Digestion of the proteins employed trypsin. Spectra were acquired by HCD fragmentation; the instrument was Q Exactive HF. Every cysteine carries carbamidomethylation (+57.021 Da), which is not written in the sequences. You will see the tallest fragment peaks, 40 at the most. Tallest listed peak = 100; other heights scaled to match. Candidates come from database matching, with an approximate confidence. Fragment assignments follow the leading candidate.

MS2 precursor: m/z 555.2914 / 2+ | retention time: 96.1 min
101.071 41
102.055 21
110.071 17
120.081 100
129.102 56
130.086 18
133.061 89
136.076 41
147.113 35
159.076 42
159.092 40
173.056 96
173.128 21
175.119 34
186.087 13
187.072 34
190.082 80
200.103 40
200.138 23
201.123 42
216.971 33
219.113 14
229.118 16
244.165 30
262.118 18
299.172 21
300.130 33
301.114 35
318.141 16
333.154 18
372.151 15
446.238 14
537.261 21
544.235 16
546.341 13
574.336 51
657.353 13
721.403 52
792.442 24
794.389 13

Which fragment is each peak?
ion	m/z
y1 +N	133.061
y2 +G	190.082
y3 +Q	318.141
b5	574.336
b6 +F	721.403
b7 +A	792.442
y2-17	173.056
y3-18	300.130
y3-17	301.114
y4-17	372.151
a5	546.341
internal-NA	186.087
internal-AQ	200.103
internal-FA	219.113
internal-FN	262.118
internal-NAL	299.172
internal-FNA	333.154
internal-FNAL	446.238
immonium Q	101.071
immonium F	120.081

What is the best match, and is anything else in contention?
KFNALFAQGN
How sure: 0.99

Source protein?
Clathrin heavy chain 1 (CLTC, Q00610), residues 367 to 376.

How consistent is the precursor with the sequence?
The expected m/z is 555.2905, making the error +1.5 ppm.

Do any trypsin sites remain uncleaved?
1 found, after K1.

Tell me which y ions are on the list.
y1, y2 and y3.